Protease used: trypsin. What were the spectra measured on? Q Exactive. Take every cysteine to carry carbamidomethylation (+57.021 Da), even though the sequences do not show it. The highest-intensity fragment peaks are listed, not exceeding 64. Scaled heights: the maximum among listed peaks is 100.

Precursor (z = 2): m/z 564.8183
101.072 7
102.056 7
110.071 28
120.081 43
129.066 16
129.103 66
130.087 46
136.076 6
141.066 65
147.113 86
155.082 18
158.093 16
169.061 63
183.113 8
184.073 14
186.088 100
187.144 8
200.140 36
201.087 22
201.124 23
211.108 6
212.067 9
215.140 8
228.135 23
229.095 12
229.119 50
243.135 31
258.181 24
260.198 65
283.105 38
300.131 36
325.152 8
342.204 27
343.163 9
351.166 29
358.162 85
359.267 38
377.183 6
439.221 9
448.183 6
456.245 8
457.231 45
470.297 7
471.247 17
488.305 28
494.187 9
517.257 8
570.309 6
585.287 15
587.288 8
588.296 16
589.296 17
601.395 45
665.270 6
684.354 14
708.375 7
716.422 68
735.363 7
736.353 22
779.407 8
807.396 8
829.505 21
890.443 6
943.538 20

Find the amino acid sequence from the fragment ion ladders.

Neutral precursor mass: 1127.622 Da, from m/z 564.8183 at charge 2+.

Series: y; read from: C-terminus; start: water plus a proton (19.018):
y1 147.113: +128.095 = K
y2 260.198: +113.085 = L/I
y3 359.267: +99.069 = V
y4 488.305: +129.038 = E
y5 601.395: +113.090 = L/I
y6 716.422: +115.027 = D
y7 829.505: +113.083 = L/I
Taking the last y ion from MH+ leaves 299.12 = unidentified residues

From the N-terminus, the b series, with one proton (1.007) as its origin:
b2 186.088: +185.081 = a gap, perhaps A + N, or G + Q
b3 300.131: +114.043 = N

So far the sequence reads <gap 185.081>NLDLEVLK, with masses in place of the unread parts. Any L could be I.

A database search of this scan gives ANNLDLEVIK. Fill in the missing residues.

Gap 185.081 -> AN (185.080)
Calculated mass 1127.619 Da; observed 1127.622 Da.

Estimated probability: 0.99
Peak assignments: 102.056 [imm(E)], 129.103 [y1-H2O], 130.087 [y1-NH3], 147.113 [y1], 158.093 [a2], 169.061 [b2-NH3], 186.088 [b2], 200.140 [int(NL-CO)], 201.124 [int(LD-CO)], 215.140 [int(LE-CO)], 228.135 [int(NL)], 229.095 [int(NN)], 229.119 [int(LD)], 243.135 [int(LE)], 260.198 [y2], 283.105 [b3-NH3], 300.131 [b3], 342.204 [int(LDL)], 343.163 [int(NLD)], 358.162 [int(DLE)], 359.267 [y3], 456.245 [int(NLDL)], 457.231 [int(DLEV)], 470.297 [y4-H2O], 471.247 [int(LDLE)], 488.305 [y4], 601.395 [y5], 716.422 [y6], 829.505 [y7]